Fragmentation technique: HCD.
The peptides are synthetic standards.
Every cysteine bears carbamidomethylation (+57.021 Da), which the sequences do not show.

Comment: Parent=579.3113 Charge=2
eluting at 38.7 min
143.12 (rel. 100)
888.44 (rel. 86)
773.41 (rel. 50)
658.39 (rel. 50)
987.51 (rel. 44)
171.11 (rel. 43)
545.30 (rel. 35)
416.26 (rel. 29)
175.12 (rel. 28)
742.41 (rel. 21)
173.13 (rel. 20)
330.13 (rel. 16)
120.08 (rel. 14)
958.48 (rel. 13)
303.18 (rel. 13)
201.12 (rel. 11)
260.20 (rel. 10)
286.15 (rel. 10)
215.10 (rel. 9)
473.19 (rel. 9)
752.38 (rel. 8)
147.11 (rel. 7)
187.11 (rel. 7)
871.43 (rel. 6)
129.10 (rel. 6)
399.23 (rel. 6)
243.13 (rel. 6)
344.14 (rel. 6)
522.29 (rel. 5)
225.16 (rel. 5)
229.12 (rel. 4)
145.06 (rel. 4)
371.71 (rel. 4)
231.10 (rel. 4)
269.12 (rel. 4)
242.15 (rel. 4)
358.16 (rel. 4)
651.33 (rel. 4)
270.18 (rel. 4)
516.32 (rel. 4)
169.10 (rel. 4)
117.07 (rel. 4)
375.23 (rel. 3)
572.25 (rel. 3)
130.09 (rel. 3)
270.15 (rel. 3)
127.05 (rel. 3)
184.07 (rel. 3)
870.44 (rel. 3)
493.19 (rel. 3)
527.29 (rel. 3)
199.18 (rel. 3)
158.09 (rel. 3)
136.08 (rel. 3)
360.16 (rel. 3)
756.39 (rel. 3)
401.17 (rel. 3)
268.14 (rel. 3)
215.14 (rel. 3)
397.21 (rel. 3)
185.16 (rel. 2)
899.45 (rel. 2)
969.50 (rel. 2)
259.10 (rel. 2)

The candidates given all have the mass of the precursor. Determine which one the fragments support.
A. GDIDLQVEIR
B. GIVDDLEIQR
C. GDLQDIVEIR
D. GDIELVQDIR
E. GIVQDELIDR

B, that is, GIVDDLEIQR. The b and y ions that match come to 4 for A, 10 for B, 3 for C, 2 for D and 6 for E.

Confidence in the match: 99%
Ions assigned:
ion	m/z
y1	175.12
y2	303.18
y3	416.26
y4	545.30
y5	658.39
y6	773.41
y7	888.44
y8	987.51
b2	171.11
b3	270.18
y1-NH3	158.09
y2-NH3	286.15
y3-NH3	399.23
y4-H2O	527.29
y6-NH3	756.39
y7-H2O	870.44
y8-H2O	969.50
a2	143.12
internal VD-CO	187.11
internal DL-CO	201.12
internal VD	215.10
internal LE-CO	215.14
internal DL	229.12
internal IQ	242.15
internal LE	243.13
internal VDD	330.13
internal DDL	344.14
internal DLE	358.16
internal DDLE	473.19